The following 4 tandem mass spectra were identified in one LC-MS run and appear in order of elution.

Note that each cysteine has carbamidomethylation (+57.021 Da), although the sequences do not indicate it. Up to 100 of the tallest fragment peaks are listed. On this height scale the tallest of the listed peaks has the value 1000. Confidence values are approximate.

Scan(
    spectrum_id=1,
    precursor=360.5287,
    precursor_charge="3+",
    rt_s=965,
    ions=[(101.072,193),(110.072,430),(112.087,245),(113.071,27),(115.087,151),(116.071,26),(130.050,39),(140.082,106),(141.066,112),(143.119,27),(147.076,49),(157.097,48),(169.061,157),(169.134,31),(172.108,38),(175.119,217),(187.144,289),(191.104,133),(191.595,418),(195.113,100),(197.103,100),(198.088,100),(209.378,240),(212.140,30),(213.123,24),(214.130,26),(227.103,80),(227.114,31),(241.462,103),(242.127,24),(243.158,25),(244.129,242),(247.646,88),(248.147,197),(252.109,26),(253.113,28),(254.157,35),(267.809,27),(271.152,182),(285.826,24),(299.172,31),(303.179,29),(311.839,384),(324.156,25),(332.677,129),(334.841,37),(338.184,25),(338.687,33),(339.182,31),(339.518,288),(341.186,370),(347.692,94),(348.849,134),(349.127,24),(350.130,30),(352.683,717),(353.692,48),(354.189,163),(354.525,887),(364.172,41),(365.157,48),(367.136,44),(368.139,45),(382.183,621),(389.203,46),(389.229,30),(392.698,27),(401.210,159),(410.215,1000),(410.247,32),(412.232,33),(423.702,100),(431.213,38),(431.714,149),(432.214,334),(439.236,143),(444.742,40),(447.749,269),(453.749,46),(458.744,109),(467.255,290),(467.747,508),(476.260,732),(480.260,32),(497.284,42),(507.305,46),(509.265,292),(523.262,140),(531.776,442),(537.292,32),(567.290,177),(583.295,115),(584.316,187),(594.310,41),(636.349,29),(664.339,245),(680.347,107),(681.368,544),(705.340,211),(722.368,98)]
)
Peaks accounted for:
| m/z | ion |
|---|---|
| 147.076 | y1 +Q |
| 244.129 | y2 +P |
| 341.186 | y3 +P |
| 497.284 | y4 +R |
| 584.316 | y5 +S |
| 681.368 | y6 +P |
| 447.749 | y8^2 +GR |
| 476.260 | y9^2 +G |
| 583.295 | b6 |
| 467.255 | b9^2 +RPP |
| 130.050 | y1-NH3 |
| 227.103 | y2-NH3 |
| 324.156 | y3-NH3 |
| 480.260 | y4-NH3 |
| 567.290 | y5-NH3 |
| 664.339 | y6-NH3 |
| 332.677 | y6-NH3^2 |
| 439.236 | y8-NH3^2 |
| 467.747 | y9-NH3^2 |
| 169.061 | b2-NH3 |
| 382.183 | b4-NH3 |
| 191.104 | b4-H2O^2 |
| 191.595 | b4-NH3^2 |
| 722.368 | b7-NH3 |
| 410.215 | b8-NH3^2 |
| 458.744 | b9-NH3^2 |
| 101.072 | a1 |
| 354.525 | prec-H2O^3 |
| 195.113 | internal PP |
| 214.130 | internal GR |
| 271.152 | internal GGR |
| 112.087 | immonium R-NH3 |
Proposed sequence: QGGRPSRPPQ
Confidence: firm
Competing matches: none close
Modifications: none
Calculated mass: 1078.5632 Da
Error: +1.0 ppm
Share of listed intensity explained: 54%
Backbone bonds with an ion: 8 of 9

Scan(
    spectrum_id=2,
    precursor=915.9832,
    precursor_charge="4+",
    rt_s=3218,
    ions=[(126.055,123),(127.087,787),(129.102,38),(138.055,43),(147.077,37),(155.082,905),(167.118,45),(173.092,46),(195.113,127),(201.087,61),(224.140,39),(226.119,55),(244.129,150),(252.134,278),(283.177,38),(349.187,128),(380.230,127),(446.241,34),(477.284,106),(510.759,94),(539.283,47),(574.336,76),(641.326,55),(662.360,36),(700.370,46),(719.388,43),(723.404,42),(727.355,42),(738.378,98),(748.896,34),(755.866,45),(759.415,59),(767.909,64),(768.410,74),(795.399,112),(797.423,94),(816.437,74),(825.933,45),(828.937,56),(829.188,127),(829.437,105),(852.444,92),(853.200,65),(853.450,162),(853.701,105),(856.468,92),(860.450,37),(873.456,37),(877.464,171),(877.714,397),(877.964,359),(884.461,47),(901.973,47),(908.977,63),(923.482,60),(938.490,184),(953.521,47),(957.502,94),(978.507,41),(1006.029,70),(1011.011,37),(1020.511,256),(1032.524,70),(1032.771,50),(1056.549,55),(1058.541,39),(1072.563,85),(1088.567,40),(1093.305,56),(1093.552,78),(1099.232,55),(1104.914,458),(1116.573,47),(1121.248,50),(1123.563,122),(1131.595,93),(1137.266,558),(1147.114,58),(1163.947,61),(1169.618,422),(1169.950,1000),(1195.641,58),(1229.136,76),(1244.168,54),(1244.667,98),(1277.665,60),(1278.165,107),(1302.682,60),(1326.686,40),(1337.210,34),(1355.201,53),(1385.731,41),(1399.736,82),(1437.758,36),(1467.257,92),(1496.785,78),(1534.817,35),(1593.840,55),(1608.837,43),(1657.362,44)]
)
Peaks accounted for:
| m/z | ion |
|---|---|
| 641.326 | y6 |
| 738.378 | y7 +P |
| 795.399 | y8 +G |
| 1020.511 | y10 +PQ |
| 510.759 | y10^2 |
| 1302.682 | y13 +PGK |
| 1399.736 | y14 +P |
| 700.370 | y14^2 |
| 1496.785 | y15 +P |
| 748.896 | y15^2 |
| 1593.840 | y16 +P |
| 797.423 | y16^2 |
| 825.933 | y17^2 +G |
| 938.490 | y19^2 +PQ |
| 1116.573 | y23^2 |
| 1229.136 | y25^2 +PQ |
| 1277.665 | y26^2 +P |
| 884.461 | y27^3 +P |
| 1467.257 | y30^2 +PQG |
| 978.507 | y30^3 |
| 1072.563 | y33^3 +PGK |
| 1104.914 | y34^3 +P |
| 1137.266 | y35^3 +P |
| 853.200 | y35^4 |
| 1169.618 | y36^3 +P |
| 877.464 | y36^4 |
| 155.082 | b2 +GP |
| 252.134 | b3 +P |
| 349.187 | b4 +P |
| 446.241 | b5 +P |
| 953.521 | b10 |
| 1006.029 | b21^2 |
| 1131.595 | b24^2 +GPP |
| 129.102 | y1-H2O |
| 244.129 | y2-H2O |
| 127.087 | a2 |
| 224.140 | a3 |
| 167.118 | internal PP-CO |
| 195.113 | internal PP |
| 226.119 | internal PQ |
| 283.177 | internal PGK |
| 380.230 | internal PPGK |
| 477.284 | internal PPPGK |
| 574.336 | internal PPPPGK |
| 853.450 | y35^4 13C |
| 853.701 | y35^4 13C2 |
| 877.714 | y36^4 13C |
| 877.964 | y36^4 13C2 |
| 1169.950 | y36^3 13C |
| 1278.165 | y26^2 13C |
Proposed sequence: GPPPPPGKPQGPPPQGGNKPQGPPPPGKPQGPPPQGDK
Confidence: firm
Competing matches: none close
Modifications: none
Calculated mass: 3659.8961 Da
Error: +2.1 ppm
Share of listed intensity explained: 75%
Backbone bonds with an ion: 20 of 37

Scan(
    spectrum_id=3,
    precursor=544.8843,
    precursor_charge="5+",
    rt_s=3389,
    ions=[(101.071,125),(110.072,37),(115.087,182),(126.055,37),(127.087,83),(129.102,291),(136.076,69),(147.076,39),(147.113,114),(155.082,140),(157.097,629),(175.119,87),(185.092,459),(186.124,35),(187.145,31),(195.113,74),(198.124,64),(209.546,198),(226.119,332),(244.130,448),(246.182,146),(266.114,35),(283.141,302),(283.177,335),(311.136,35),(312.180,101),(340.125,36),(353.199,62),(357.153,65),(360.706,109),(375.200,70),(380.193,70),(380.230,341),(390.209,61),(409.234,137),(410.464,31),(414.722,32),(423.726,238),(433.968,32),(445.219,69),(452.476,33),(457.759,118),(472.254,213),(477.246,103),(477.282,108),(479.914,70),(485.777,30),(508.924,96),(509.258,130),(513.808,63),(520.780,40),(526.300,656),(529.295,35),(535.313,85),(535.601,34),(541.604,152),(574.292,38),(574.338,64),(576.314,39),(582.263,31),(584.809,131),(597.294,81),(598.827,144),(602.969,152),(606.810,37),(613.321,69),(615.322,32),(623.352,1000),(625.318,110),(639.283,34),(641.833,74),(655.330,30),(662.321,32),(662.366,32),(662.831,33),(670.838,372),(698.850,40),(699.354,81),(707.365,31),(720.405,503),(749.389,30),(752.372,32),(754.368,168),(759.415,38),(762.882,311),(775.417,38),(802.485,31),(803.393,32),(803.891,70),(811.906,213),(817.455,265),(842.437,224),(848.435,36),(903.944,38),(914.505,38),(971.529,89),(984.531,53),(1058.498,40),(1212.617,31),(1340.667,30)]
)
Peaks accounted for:
| m/z | ion |
|---|---|
| 147.076 | y1 +Q |
| 244.130 | y2 +P |
| 526.300 | y5 +PGK |
| 623.352 | y6 +P |
| 312.180 | y6^2 |
| 720.405 | y7 +P |
| 360.706 | y7^2 |
| 817.455 | y8 +P |
| 409.234 | y8^2 |
| 914.505 | y9 +P |
| 457.759 | y9^2 |
| 971.529 | y10 +G |
| 598.827 | y12^2 +PQ |
| 185.092 | b2 +SP |
| 749.389 | b8 |
| 375.200 | b8^2 |
| 423.726 | b9^2 +P |
| 472.254 | b10^2 +P |
| 520.780 | b11^2 +P |
| 584.809 | b12^2 +Q |
| 613.321 | b13^2 +G |
| 641.833 | b14^2 +G |
| 698.850 | b15^2 +N |
| 762.882 | b16^2 +Q |
| 903.944 | b19^2 +PQG |
| 226.119 | y2-H2O |
| 414.722 | b9-H2O^2 |
| 754.368 | b16-NH3^2 |
| 157.097 | a2 |
| 127.087 | internal PG-CO |
| 155.082 | internal PG |
| 186.124 | internal GK |
| 195.113 | internal PP |
| 283.141 | internal PQG |
| 283.177 | internal PGK |
| 357.153 | internal QGGN |
| 380.193 | internal PQGP |
| 380.230 | internal PPGK |
| 477.246 | internal PQGPP |
| 477.282 | internal PPGKP |
| 574.338 | internal PPPPGK |
| 582.263 | internal PQGGNQ |
| 101.071 | immonium Q |
Proposed sequence: SPPGKPQGPPPQGGNQPQGPPPPPGKPQ
Confidence: firm
Competing matches: none close
Modifications: none
Calculated mass: 2719.3830 Da
Error: +0.8 ppm
Share of listed intensity explained: 66%
Backbone bonds with an ion: 18 of 27

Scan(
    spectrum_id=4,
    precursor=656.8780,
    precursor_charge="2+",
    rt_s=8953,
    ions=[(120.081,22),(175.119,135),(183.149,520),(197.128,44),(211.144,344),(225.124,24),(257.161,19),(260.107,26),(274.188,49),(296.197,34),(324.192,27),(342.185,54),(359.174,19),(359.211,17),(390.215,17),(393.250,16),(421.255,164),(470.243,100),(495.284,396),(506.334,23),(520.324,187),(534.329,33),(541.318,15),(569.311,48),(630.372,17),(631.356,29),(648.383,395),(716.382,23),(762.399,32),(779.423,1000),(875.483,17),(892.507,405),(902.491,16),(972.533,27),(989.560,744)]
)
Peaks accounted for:
| m/z | ion |
|---|---|
| 175.119 | y1 +R |
| 274.188 | y2 +V |
| 421.255 | y3 +F |
| 520.324 | y4 +V |
| 648.383 | y5 +Q |
| 779.423 | y6 +M |
| 390.215 | y6^2 |
| 989.560 | y8 +PL |
| 495.284 | y8^2 |
| 225.124 | b2 +(pyro)-QL |
| 324.192 | b3 +V |
| 534.329 | b5 +PL |
| 257.161 | y2-NH3 |
| 631.356 | y5-NH3 |
| 762.399 | y6-NH3 |
| 972.533 | y8-NH3 |
| 197.128 | a2 |
| 296.197 | a3 |
| 506.334 | a5 |
| 183.149 | internal PL-CO |
| 211.144 | internal PL |
| 260.107 | internal MQ |
| 342.185 | internal PLM |
| 359.174 | internal MQV |
| 470.243 | internal PLMQ |
| 569.311 | internal PLMQV |
| 716.382 | internal PLMQVF |
| 120.081 | immonium F |
Proposed sequence: (pyro)-QLVPLMQVFVR
Confidence: firm
Competing matches: none close
Modifications: cyclisation to pyroglutamate on the N-terminus
Calculated mass: 1311.7373 Da
Error: +3.1 ppm
Share of listed intensity explained: 90%
Backbone bonds with an ion: 8 of 10

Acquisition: Sample from Homo sapiens. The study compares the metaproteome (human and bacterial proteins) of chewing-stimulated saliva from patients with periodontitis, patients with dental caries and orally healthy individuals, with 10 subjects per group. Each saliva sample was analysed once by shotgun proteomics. Experimental condition: material: stimulated saliva; extract: LysC and trypsin digest; method: nano-LC C18 reversed phase, Q Exactive HF, top12 DDA HCD. Tandem mass spectra were obtained by HCD.